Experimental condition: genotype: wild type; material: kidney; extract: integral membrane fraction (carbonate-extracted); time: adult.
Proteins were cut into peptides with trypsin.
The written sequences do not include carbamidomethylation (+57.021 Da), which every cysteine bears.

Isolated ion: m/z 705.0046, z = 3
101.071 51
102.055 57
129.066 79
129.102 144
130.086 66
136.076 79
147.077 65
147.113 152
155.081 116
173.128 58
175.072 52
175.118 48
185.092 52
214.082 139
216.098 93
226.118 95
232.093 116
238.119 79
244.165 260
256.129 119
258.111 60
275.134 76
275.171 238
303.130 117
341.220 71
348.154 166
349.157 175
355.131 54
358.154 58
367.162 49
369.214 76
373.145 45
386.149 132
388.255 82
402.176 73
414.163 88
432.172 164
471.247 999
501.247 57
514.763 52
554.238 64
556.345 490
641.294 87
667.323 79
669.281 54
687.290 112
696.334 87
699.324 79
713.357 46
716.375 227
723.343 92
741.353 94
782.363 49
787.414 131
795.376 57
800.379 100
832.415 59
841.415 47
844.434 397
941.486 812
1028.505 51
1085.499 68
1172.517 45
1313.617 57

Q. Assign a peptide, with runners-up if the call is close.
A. SSGAEPSALGGGGGSPGACPALGAK, 99%

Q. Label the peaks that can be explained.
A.
101.071  int GA-CO
102.055  imm(E)
129.066  int GA
129.102  y(1)-H2O
130.086  y(1)-NH3
147.077  a(2)
147.113  y(1)
155.081  int PG
175.072  b(2)
185.092  int PS
214.082  b(3)-H2O
216.098  int SGA
226.118  int PGA
232.093  b(3)
238.119  int PSA-H2O
256.129  int PSA
275.134  a(4)
275.171  y(3)
303.130  b(4)
369.214  int PSAL
386.149  int PGAC
388.255  y(4)
414.163  b(5)-H2O
432.172  b(5)
471.247  y(10)++
514.763  y(11)++
554.238  int PGACPA
556.345  y(6)
669.281  b(8)-H2O
687.290  b(8)
699.324  parent-NH3+++
716.375  y(7)
782.363  b(9)-H2O
787.414  y(8)
800.379  b(9)
832.415  y(20)-H2O++
841.415  y(20)++
844.434  y(9)
941.486  y(10)
1172.517  b(15)
1313.617  y(16)

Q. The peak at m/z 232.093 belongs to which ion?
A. The ion b(3) accounts for m/z 232.093: the first 3 residues (SSG), charge 1+.

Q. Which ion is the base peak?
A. Assignment for m/z 471.247: y(10)++, i.e. the last 10 residues (PGACPALGAK), charge 2+.

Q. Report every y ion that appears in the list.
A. y1, y3, y4, y6, y7, y8, y9, y10, y11, y16 and y20.